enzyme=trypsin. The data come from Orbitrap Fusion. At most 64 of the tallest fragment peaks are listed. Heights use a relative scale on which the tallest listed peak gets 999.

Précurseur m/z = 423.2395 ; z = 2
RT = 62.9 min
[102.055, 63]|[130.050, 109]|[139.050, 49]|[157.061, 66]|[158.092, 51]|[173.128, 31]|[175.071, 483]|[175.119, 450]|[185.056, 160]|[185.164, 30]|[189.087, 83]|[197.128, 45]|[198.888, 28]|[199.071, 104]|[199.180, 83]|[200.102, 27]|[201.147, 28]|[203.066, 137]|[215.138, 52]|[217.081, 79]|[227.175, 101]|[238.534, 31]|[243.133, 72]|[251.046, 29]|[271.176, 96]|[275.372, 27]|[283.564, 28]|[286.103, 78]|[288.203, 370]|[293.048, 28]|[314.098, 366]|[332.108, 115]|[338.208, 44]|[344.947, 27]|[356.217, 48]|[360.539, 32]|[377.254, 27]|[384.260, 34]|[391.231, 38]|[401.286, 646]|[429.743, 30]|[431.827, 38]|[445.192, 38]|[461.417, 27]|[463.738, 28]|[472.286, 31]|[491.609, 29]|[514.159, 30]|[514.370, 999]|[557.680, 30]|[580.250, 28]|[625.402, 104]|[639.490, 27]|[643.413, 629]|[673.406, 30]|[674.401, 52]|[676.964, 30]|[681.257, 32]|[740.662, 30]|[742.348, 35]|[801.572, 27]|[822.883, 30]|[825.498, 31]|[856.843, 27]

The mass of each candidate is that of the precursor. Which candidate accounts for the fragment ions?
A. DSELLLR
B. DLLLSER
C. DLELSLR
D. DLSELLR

It is A, DSELLLR. b and y ions matched: 8 for A, 1 for B, 2 for C and 4 for D.

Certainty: 99%
Peak labels: 102.055 [Imm-E]; 158.092 [y1-17]; 175.071 [a2]; 175.119 [y1]; 185.056 [b2-18]; 189.087 [int(SE-28)]; 199.071 [int(SE-18)]; 199.180 [int(LL-28)]; 203.066 [b2]; 215.138 [int(EL-28)]; 217.081 [int(SE)]; 227.175 [int(LL)]; 243.133 [int(EL)]; 271.176 [y2-17]; 288.203 [y2]; 314.098 [b3-18]; 332.108 [b3]; 338.208 [int(ELL-18)]; 356.217 [int(ELL)]; 384.260 [y3-17]; 401.286 [y3]; 445.192 [b4]; 514.370 [y4]; 625.402 [y5-18]; 643.413 [y5]